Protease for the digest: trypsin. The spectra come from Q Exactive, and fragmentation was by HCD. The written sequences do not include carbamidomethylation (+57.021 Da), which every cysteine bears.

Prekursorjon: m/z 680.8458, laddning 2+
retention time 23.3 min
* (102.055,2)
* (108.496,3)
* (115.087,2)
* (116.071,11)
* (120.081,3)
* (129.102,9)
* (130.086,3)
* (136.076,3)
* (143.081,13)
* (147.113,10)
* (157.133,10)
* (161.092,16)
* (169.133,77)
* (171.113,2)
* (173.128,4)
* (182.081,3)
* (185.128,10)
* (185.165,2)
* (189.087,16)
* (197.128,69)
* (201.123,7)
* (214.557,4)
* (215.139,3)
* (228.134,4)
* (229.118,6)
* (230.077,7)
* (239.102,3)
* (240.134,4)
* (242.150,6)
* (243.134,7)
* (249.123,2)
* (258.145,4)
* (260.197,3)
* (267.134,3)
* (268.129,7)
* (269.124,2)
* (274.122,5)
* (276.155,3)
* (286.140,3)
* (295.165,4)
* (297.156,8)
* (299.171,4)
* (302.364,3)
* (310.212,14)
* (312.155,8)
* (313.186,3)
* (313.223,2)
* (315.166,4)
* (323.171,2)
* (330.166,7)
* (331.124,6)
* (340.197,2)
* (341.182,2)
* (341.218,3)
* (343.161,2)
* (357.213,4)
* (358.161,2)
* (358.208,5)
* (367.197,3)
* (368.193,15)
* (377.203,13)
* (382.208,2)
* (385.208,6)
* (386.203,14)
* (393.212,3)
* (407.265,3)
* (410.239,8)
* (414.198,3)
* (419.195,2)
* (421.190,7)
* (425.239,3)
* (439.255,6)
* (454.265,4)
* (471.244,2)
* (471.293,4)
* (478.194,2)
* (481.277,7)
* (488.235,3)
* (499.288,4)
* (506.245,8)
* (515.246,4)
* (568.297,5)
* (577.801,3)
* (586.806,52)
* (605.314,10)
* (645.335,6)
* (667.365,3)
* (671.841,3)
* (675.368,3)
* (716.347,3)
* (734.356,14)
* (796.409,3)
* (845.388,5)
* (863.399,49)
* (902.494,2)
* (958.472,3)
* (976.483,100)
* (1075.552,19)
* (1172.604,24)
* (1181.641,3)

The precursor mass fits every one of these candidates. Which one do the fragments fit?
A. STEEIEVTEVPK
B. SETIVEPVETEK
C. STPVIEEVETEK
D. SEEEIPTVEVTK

STPVIEEVETEK, listed as C.

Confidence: confident
Matched peaks: 102.055: Imm-E, 129.102: y(1)-H2O, 130.086: y(1)-NH3, 147.113: y(1), 161.092: a(2), 169.133: int(PV-CO), 189.087: b(2), 197.128: int(PV), 201.123: int(EV-CO), 215.139: int(IE-CO), 229.118: int(EV), 243.134: int(IE), 258.145: a(3), 268.129: b(3)-H2O, 276.155: y(2), 286.140: b(3), 310.212: int(PVI), 312.155: int(VET-H2O), 330.166: int(VET), 357.213: a(4), 358.161: int(EEV), 367.197: b(4)-H2O, 377.203: y(3), 385.208: b(4), 439.255: int(PVIE), 471.244: int(VIEE), 488.235: y(4)-H2O, 506.245: y(4), 568.297: int(PVIEE), 577.801: y(10)-H2O 2+, 586.806: y(10) 2+, 605.314: y(5), 667.365: int(PVIEEV), 671.841: prec-H2O 2+, 716.347: y(6)-H2O, 734.356: y(6), 845.388: y(7)-H2O, 863.399: y(7), 958.472: y(8)-H2O, 976.483: y(8), 1075.552: y(9), 1172.604: y(10)